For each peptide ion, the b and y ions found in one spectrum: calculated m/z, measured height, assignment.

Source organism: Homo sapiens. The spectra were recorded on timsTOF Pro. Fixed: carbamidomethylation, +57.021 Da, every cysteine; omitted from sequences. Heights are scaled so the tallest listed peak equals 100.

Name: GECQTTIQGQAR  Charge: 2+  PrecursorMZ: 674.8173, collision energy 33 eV
347.102 <66> = b3
374.215 <63> = y3
431.236 <41> = y4
475.161 <36> = b4
559.295 <97> = y5
576.208 <100> = b5
672.379 <61> = y6
677.256 <33> = b6
773.426 <54> = y7
790.340 <39> = b7
874.474 <81> = y8
918.399 <28> = b8
1002.533 <41> = y9
1103.479 <50> = b10

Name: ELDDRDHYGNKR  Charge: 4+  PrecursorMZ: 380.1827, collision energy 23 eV
243.134 <53> = b2
303.214 <39> = y2
387.704 <12> = y6^2
417.257 <29> = y3
474.278 <100> = y4
580.781 <18> = y9^2
637.342 <39> = y5
638.295 <45> = y10^2

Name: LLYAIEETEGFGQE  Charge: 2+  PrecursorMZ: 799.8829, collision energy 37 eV
227.175 <43> = b2
276.119 <41> = y2
333.140 <48> = y3
390.239 <53> = b3
461.276 <53> = b4
480.209 <77> = y4
537.230 <58> = y5
574.360 <59> = b5
666.273 <27> = y6
703.403 <100> = b6
767.321 <47> = y7
832.445 <38> = b7
896.363 <35> = y8
933.493 <28> = b8
1025.406 <49> = y9
1062.535 <5> = b9
1119.557 <30> = b10
1138.490 <24> = y10
1266.625 <22> = b11

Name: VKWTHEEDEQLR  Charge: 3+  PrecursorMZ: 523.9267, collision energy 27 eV
416.262 <14> = y3
515.298 <21> = b4
528.241 <60> = y8^2
545.304 <33> = y4
578.765 <30> = y9^2
652.357 <34> = b5
660.331 <29> = y5
671.805 <100> = y10^2
735.852 <21> = y11^2
789.374 <34> = y6
918.416 <37> = y7
1055.475 <14> = y8

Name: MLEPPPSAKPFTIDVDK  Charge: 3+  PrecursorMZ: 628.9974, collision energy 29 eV
245.132 <50> = b2
361.208 <44> = y3
374.174 <48> = b3
467.748 <30> = y8^2
476.235 <50> = y4
531.795 <24> = y9^2
589.319 <45> = y5
610.830 <31> = y11^2
659.356 <46> = y12^2
690.367 <36> = y6
707.882 <94> = y13^2
756.409 <100> = y14^2
812.426 <93> = b15^2
820.930 <44> = y15^2
877.472 <17> = y16^2
934.488 <26> = y8
1133.620 <10> = y10
1220.652 <32> = y11

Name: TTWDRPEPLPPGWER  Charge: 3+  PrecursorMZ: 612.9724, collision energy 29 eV
371.188 <65> = y6^2
492.233 <84> = b8^2
548.775 <75> = b9^2
644.315 <51> = y5
724.868 <44> = y12^2
741.368 <100> = y6
757.363 <73> = b6
817.907 <43> = y13^2
868.431 <52> = y14^2
1096.542 <47> = b9

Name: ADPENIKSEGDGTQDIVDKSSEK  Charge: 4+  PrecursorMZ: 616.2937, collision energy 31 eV
396.709 <78> = y7^2
450.219 <78> = y4
453.251 <61> = y8^2
574.793 <100> = y10^2
578.314 <45> = y5
607.270 <79> = b12^2
657.794 <38> = b13^2
693.341 <55> = y6
739.852 <68> = y14^2
792.410 <29> = y7
847.889 <83> = y16^2
905.494 <44> = y8
911.937 <34> = y17^2
1020.521 <20> = y9
1025.500 <35> = y19^2
1148.579 <16> = y10
1421.675 <41> = y13

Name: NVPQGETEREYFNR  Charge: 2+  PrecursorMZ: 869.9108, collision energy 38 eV
436.230 <80> = y3
599.294 <77> = y4
625.294 <100> = b6
728.336 <60> = y5
855.384 <33> = b8
1564.703 <10> = b13

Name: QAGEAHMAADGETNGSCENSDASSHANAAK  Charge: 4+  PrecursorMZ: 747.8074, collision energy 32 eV
651.289 <37> = y13^2
698.358 <64> = y7
785.390 <52> = y8
856.427 <78> = y9
910.877 <100> = y18^2
1058.486 <70> = y11

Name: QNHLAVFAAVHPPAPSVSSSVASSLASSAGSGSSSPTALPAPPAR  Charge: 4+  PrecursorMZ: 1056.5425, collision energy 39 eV
343.209 <49> = y3
361.221 <34> = y7^2
380.168 <42> = b3
440.262 <44> = y4
495.790 <49> = y10^2
511.299 <54> = y5
564.289 <26> = b5
608.352 <96> = y6
654.849 <61> = y14^2
663.357 <55> = b6
721.436 <100> = y7
726.876 <38> = y16^2
792.473 <28> = y8
819.431 <45> = b16^2
881.463 <28> = b8
912.481 <33> = b18^2
990.573 <34> = y10
1049.047 <71> = b21^2
1051.568 <5> = b10
1077.605 <27> = y11
1084.566 <22> = b22^2
1128.082 <51> = b23^2
1164.637 <29> = y12
1171.598 <26> = b24^2
1263.659 <37> = b26^2
1308.691 <34> = y14
1386.209 <56> = b29^2
1414.720 <42> = b30^2
1617.295 <41> = b35^2